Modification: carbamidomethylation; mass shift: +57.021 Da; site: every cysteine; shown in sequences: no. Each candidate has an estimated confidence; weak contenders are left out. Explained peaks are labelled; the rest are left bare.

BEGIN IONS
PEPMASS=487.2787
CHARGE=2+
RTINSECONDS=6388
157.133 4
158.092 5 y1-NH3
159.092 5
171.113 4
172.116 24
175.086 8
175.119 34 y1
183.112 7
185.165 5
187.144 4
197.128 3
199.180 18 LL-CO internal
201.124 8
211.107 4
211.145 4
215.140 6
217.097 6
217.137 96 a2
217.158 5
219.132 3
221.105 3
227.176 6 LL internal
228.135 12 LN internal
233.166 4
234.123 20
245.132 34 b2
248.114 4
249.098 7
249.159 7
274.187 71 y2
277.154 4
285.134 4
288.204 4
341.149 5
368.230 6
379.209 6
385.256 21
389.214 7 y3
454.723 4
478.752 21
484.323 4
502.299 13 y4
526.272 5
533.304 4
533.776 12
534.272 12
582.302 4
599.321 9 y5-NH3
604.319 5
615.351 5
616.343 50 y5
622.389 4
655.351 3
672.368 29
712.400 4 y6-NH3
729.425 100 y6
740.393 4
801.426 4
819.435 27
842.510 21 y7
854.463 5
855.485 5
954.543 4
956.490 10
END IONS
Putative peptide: MLLNLDVR
Confidence: 0.99
Other candidates: nothing close
PTMs: none | Molecular formula: C42H76N12O12S | Calculated monoisotopic mass: 972.5426 Da | Explained intensity: 57% | Bond coverage: 7 of 7 | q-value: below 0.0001 | Protein's organism: Aquifex aeolicus | Measured neutral mass: 972.543 Da
Probably mixed in: NFLQHFGETPLR/3 at m/z 486.92, with 288.20 (y2); 385.26 (y3); 672.37 (y6); 819.44 (y7); 956.49 (y8)

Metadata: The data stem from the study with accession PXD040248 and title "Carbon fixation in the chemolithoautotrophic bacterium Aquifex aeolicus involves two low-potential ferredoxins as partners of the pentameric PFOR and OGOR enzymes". Sample from Aquifex aeolicus. Experimental condition: strain: VF5; material: cells; medium: SME mineral medium with thiosulfate under H2/CO2; time: late exponential phase; extract: total protein extract (5% SDS), S-Trap digestion. The sample was digested using trypsin. Precursors were fragmented using HCD; instrument: Q Exactive.